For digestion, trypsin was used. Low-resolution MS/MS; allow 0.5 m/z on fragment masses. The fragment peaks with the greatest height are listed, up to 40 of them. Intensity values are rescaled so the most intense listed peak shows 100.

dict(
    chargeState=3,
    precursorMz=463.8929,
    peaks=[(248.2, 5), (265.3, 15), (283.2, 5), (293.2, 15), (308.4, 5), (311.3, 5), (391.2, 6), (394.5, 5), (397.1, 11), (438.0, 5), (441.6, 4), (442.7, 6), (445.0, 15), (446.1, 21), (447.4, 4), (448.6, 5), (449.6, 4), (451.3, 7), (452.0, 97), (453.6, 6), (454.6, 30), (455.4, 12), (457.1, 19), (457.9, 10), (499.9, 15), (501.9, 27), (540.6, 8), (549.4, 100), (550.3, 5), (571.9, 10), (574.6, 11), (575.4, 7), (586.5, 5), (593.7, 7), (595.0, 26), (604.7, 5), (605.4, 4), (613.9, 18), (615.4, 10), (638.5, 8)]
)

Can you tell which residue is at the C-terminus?
Lysine, symbol K.

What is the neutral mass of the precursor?
1388.657 Da, where the mass equals 3 times (m/z − 1.00728).

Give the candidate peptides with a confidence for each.
YEVNSVSHPETK, firm

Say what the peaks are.
248.2: y2; 265.3: a2; 293.2: b2; 442.7: y8^2; 499.9: y9^2; 549.4: y10^2; 571.9: b10^2

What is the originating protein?
3-oxo-5-alpha-steroid 4-dehydrogenase 3 (CGI_10014150, K1PP09), residues 228 to 239; number of other genes with the same peptide: 1.

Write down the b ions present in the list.
b2 and b10.